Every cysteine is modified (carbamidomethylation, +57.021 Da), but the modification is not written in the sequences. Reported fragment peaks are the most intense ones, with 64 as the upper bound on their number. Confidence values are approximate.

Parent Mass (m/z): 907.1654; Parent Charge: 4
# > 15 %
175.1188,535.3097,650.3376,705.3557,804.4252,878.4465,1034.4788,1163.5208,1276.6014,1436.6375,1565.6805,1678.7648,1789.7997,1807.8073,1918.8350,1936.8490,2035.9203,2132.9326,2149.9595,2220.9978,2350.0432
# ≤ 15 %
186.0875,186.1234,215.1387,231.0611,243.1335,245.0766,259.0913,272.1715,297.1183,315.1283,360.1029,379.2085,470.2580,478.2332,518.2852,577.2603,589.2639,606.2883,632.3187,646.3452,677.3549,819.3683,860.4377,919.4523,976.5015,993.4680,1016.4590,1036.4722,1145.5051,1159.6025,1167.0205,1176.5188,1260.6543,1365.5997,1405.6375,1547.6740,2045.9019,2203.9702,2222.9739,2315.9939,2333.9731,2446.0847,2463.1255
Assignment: KADYQVVDDEIEANVEEIEANEEDIDDGFRR (near certain, 99%)
Calculated mass: 3624.6340 Da; Precursor mass error: -0.4 ppm; Share of listed intensity explained: 89%; Bond coverage: 22 of 30; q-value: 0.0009; Residues whose order the peaks leave open: K1-Y4, N21-E23, I25-D26, G28-R30
Assignments: y1 at 175.1188, internal AN at 186.0875, internal EI-CO at 215.1387, internal DD at 231.0611, internal EI at 243.1335, internal DE at 245.0766, internal EE at 259.0913, internal EAN-H2O at 297.1183, internal EAN at 315.1283, internal DDE at 360.1029, b4 at 478.2332, y4-NH3 at 518.2852, y4 at 535.3097, b5-NH3 at 589.2639, b5 at 606.2883, y5 at 650.3376, b6 at 705.3557, b7 at 804.4252, y7-H2O at 860.4377, y7 at 878.4465, b8 at 919.4523, y8 at 993.4680, b9-H2O at 1016.4590, b9 at 1034.4788, b10-H2O at 1145.5051, b10 at 1163.5208, y20-NH3(2+) at 1167.0205, b11 at 1276.6014, y11 at 1365.5997, b12 at 1405.6375, y12 at 1436.6375, y13-H2O at 1547.6740, y13 at 1565.6805, y14 at 1678.7648, y15-H2O at 1789.7997, y15 at 1807.8073, y16-H2O at 1918.8350, y16 at 1936.8490, y17 at 2035.9203, y18-NH3 at 2132.9326, y18 at 2149.9595, y19-NH3 at 2203.9702, y19 at 2220.9978, y20 at 2350.0432, y21-NH3 at 2446.0847, y21 at 2463.1255

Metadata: Species of origin: Cricetulus griseus. Sample details: strain: CHO cells; material: cells; extract: membrane fraction. Proteolysis: trypsin. Instrument for these spectra: Q Exactive HF. Where isotope peaks gave a fragment's charge, it was converted to its singly charged m/z.